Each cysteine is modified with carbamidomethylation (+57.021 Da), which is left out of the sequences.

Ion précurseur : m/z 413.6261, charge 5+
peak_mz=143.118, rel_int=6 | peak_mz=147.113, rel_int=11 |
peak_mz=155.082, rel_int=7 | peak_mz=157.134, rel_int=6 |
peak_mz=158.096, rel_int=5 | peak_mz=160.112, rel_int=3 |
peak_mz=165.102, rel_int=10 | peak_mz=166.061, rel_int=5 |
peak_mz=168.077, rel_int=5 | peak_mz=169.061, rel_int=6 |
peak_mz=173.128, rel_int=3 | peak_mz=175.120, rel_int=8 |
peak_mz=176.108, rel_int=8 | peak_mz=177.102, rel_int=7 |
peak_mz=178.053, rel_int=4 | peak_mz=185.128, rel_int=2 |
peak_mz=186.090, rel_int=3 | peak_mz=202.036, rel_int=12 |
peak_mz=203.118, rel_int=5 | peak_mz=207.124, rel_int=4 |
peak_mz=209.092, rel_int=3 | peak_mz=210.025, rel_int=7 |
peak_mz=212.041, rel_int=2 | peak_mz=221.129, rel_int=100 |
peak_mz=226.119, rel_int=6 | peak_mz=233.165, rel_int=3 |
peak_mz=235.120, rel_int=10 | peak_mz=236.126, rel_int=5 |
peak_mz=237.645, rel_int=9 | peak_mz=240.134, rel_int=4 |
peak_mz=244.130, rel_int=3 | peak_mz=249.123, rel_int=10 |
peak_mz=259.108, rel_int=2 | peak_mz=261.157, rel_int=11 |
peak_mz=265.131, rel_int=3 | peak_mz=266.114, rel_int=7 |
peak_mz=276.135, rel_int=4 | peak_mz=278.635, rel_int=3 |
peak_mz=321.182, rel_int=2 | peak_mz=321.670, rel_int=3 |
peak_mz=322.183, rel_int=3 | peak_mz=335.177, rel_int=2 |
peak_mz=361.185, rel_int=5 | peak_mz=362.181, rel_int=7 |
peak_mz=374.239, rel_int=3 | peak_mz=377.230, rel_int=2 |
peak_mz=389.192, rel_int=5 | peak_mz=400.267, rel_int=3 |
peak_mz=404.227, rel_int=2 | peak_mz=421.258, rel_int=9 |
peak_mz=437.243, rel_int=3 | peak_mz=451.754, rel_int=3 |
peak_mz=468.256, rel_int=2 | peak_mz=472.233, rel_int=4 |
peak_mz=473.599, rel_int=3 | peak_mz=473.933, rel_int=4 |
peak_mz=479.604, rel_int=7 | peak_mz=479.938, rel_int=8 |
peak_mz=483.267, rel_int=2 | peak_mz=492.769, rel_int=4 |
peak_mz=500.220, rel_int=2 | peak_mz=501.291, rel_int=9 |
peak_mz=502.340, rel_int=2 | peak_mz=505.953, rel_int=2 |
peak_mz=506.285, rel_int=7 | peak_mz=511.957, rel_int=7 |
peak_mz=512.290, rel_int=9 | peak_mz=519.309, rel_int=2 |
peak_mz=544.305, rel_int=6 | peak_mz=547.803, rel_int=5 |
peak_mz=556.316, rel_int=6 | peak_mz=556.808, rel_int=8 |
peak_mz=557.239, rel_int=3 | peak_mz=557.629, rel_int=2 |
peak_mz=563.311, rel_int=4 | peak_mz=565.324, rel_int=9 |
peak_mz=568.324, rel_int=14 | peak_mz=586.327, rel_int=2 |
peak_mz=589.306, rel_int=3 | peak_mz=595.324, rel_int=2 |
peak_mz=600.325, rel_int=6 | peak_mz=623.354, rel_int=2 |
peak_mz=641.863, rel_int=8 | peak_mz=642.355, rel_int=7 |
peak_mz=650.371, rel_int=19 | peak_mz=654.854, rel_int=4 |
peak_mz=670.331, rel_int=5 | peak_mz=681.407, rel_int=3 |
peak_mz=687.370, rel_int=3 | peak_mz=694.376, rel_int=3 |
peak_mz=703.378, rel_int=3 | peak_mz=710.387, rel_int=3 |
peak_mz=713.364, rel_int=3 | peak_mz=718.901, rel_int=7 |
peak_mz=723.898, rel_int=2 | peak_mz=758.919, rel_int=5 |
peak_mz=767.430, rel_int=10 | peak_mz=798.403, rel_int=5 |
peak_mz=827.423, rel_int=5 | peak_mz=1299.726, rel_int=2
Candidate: TFQGPPHGIQVERDKLNK (0.99)
Mods: none
Elemental formula: C91H146N28O27
Matched intensity: 50%
Cleavages seen: 13 of 17
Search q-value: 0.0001
Residues whose order the peaks leave open: T1-F2, G8-I9, E12-D14
Peak annotations: y1 = 147.113, int GP = 155.082, int PH-28 = 207.124, a2 = 221.129, int PH = 235.120, y2-17 = 244.130, b2 = 249.123, y2 = 261.157, int FQ = 276.135, y3 = 374.239, int GPPH = 389.192, y7^2 = 451.754, y12^3 = 479.604, y12^3 isotope = 479.938, y8-17^2 = 492.769, y8^2 = 501.291, y4 = 502.340, y13^3 = 511.957, y13^3 isotope = 512.290, y14^3 = 544.305, y9-18^2 = 556.316, y9-17^2 = 556.808, y15^3 = 563.311, y9^2 = 565.324, y11-17^2 = 641.863, y11^2 = 650.371, y12-17^2 = 710.387, y12^2 = 718.901, y13-17^2 = 758.919, y13^2 = 767.430, y11 = 1299.726

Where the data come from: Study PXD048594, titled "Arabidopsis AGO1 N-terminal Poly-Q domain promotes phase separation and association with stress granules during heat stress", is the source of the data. In terms of species, the sample is from Arabidopsis thaliana. Digestion of the proteins employed trypsin. The mass spectrometer used for acquisition was Q Exactive Plus.